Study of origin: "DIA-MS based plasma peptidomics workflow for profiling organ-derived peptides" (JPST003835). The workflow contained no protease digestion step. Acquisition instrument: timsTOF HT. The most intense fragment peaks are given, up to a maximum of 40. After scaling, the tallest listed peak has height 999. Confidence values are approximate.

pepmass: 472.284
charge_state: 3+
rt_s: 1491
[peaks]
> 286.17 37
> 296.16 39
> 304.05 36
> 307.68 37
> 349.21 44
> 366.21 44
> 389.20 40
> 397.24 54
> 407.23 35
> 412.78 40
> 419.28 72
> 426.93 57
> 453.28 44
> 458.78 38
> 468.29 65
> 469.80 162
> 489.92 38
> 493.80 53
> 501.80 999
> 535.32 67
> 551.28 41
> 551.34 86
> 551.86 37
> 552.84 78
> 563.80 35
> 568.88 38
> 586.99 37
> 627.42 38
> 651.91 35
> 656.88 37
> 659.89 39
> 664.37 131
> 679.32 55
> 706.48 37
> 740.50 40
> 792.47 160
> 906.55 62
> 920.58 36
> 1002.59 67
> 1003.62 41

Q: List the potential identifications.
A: (+42.01)-ASLVPLKEKKLM(+15.99) (99%)

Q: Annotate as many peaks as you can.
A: 286.17 [a3]; 296.16 [b3-H2O]; 407.23 [y3]; 453.28 [y7(2+)]; 469.80 [y8-CH4SO(2+)]; 501.80 [y8(2+)]; 535.32 [y4]; 551.34 [y9(2+)]; 664.37 [y5]; 792.47 [y6]; 1002.59 [y8]

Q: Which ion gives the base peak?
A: The peak at m/z 501.80 is y8(2+): the last 8 residues (PLKEKKLM), charge 2+.

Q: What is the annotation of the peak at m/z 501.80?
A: At m/z 501.80: y8(2+), corresponding to the last 8 residues (PLKEKKLM), charge 2+.

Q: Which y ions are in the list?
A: y3, y4, y5, y6, y7, y8 and y9.